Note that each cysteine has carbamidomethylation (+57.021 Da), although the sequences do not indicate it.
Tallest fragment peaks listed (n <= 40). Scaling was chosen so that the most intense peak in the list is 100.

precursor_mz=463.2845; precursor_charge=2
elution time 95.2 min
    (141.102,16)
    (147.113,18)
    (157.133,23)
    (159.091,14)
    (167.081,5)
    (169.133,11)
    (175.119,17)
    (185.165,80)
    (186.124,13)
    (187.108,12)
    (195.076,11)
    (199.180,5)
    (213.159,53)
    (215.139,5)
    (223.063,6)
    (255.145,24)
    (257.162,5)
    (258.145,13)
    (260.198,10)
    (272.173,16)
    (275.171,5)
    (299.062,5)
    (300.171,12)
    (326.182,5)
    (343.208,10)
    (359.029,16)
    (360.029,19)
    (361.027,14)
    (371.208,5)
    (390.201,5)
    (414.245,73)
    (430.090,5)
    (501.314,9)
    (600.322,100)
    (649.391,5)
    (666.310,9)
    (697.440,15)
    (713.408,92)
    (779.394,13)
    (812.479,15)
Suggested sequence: IVIWAAPR, probability 0.99
Modifications: none
Elemental formula: C45H72N12O9
Theoretical neutral mass: 924.5545 Da
Matched intensity: 65%
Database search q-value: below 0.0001
Peak annotations: [(600.322, "y5"), (713.408, "y6"), (185.165, "a2"), (414.245, "y4"), (213.159, "b2"), (255.145, "y2-NH3"), (175.119, "y1"), (272.173, "y2"), (812.479, "y7"), (159.091, "W immonium"), (300.171, "int. IW"), (343.208, "y3"), (371.208, "int. IWA"), (326.182, "y3-NH3")]

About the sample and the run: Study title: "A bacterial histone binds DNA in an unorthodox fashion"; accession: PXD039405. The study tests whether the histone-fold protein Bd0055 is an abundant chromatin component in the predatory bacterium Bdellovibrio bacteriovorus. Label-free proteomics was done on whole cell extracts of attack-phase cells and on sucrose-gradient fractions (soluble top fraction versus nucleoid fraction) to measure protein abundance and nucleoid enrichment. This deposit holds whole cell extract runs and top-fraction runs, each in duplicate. Whole cell extracts or sucrose-gradient fractions digested with LysC/trypsin (iST PreOmics kit); nano-LC C18 with DMSO/formic acid gradients; data-dependent positive mode on Q Exactive (HCD) or LTQ Orbitrap Velos (CID); MaxQuant label-free quantification. Protein digestion was performed with trypsin. Frag. method: HCD.